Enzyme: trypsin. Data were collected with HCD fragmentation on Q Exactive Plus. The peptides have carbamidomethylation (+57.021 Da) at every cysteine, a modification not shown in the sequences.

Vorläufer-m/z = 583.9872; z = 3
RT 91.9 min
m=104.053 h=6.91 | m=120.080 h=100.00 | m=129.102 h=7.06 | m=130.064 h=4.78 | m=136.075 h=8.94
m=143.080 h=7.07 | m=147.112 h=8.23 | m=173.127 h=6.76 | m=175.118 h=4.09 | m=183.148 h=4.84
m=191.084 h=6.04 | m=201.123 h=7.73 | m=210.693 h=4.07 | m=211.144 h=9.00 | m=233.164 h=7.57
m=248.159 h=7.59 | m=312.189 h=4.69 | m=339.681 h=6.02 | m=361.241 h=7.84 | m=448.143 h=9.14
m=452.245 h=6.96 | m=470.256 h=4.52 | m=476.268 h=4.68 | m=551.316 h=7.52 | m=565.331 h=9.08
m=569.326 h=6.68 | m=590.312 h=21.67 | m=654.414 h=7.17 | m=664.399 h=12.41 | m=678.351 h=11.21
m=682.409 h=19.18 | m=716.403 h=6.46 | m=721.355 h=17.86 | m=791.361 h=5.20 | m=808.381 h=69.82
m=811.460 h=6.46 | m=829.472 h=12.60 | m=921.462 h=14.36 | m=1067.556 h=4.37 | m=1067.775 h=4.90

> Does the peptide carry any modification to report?
No modifications to list.

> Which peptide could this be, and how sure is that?
LPLTGTVFISMNDLTK, 99%

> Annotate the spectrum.
104.053 -> immonium M, 120.080 -> immonium F, 129.102 -> y1-H2O, 147.112 -> y1, 173.127 -> int. TV-CO, 183.148 -> a2, 201.123 -> int. TV, 211.144 -> b2, 248.159 -> y2, 312.189 -> int. PLT, 361.241 -> y3, 448.143 -> int. SMND, 470.256 -> int. PLTGT, 476.268 -> y4, 565.331 -> b6-H2O, 569.326 -> int. PLTGTV, 590.312 -> y5, 654.414 -> a7, 664.399 -> b7-H2O, 682.409 -> b7, 721.355 -> y6, 791.361 -> y7-NH3, 808.381 -> y7, 811.460 -> b8-H2O, 829.472 -> b8, 921.462 -> y8

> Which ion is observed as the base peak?
m/z 120.080, ion immonium F, the immonium ion of phenylalanine.

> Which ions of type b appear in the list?
b2, b7 and b8.

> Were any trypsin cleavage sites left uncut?
It has none.